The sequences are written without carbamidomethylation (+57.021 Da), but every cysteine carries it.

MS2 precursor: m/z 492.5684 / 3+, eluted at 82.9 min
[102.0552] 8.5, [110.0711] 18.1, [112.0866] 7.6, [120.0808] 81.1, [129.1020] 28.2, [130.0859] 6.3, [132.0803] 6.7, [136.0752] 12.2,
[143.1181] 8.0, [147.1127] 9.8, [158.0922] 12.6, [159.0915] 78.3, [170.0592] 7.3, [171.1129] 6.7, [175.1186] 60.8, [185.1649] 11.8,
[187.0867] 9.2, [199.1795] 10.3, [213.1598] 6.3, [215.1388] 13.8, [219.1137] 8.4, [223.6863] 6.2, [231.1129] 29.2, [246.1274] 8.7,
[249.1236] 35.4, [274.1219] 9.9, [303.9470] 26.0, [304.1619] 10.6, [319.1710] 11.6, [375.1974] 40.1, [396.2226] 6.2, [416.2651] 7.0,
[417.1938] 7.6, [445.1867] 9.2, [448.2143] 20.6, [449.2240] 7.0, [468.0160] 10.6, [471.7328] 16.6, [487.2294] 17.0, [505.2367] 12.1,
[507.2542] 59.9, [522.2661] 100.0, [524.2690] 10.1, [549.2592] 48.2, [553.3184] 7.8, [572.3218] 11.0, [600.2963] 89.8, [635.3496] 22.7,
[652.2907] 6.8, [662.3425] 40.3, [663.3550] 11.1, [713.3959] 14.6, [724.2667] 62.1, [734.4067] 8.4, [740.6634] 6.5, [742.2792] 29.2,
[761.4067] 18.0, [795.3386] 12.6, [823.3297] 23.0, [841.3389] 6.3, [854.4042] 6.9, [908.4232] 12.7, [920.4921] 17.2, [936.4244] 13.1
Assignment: EFWAADVIFAER and a sodium ion in place of a proton (+21.982 Da), position not fixed by the fragments (confidence 90%)
Taxon: Mus musculus; Neutral mass: 1474.683 Da
Peak labels: 175.1186 y1 | 304.1619 y2 | 375.1974 y3 | 522.2661 y4 | 635.3496 y5 | 471.7328 y8²⁺ | 507.2542 y9²⁺ | 600.2963 y10²⁺ | 742.2792 b6 | 158.0922 y1-NH3 | 505.2367 y4-NH3 | 854.4042 y7-NH3 | 445.1867 b3-H2O | 724.2667 b6-H2O | 823.3297 b7-H2O | 936.4244 b8-H2O | 102.0552 a1 | 249.1236 a2 | 185.1649 VI-CO internal | 213.1598 VI internal | 219.1137 FA internal | 112.0866 Imm-R-NH3 | 120.0808 Imm-F | 159.0915 Imm-W

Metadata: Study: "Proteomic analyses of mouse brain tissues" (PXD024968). The origin of the sample is Mus musculus. Proteins were proteolysed with trypsin. Tandem mass spectra were obtained on Q Exactive HF by means of HCD fragmentation.